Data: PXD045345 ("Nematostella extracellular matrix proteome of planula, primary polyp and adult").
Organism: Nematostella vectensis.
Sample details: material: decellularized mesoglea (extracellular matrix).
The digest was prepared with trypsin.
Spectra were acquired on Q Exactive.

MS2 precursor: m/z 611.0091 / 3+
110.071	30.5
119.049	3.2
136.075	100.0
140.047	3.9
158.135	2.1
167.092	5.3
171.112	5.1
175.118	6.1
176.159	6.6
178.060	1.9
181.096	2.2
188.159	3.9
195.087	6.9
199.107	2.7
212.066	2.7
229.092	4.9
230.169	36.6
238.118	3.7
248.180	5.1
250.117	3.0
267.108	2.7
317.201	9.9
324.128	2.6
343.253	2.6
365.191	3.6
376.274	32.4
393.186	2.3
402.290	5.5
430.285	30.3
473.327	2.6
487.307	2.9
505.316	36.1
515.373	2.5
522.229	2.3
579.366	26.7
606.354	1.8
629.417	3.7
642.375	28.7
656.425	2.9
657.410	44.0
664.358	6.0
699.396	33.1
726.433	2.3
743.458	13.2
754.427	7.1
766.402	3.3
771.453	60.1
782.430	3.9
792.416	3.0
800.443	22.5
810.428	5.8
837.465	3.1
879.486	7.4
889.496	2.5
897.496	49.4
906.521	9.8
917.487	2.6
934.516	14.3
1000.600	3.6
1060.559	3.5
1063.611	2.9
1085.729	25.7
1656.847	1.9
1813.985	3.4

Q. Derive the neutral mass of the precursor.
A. In daltons, 1830.005, from (m/z − 1.00728) × 3.

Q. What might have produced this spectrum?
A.
1. (+229.16)-SILNNYPTGHEK(+229.16) - near certain

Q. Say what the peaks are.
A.
110.071,H immonium
136.075,Y immonium
167.092,int(GH-CO)
171.112,int(PT-CO)
181.096,int(PT-H2O)
195.087,int(GH)
199.107,int(PT)
229.092,int(NN)
230.169,intact tag
267.108,int(HE)
317.201,b1
324.128,int(GHE)
376.274,y1
393.186,int(PTGH)
402.290,a2
430.285,b2
487.307,y2-H2O
505.316,y2
515.373,a3
522.229,int(PTGHE)
629.417,a4
642.375,y3
657.410,b4
699.396,y4
743.458,a5
754.427,b5-NH3
771.453,b5
782.430,y5-H2O
800.443,y5
879.486,y6-H2O
897.496,y6
906.521,a6
917.487,b6-NH3
934.516,b6
1060.559,y7

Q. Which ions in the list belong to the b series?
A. b1, b2, b4, b5 and b6.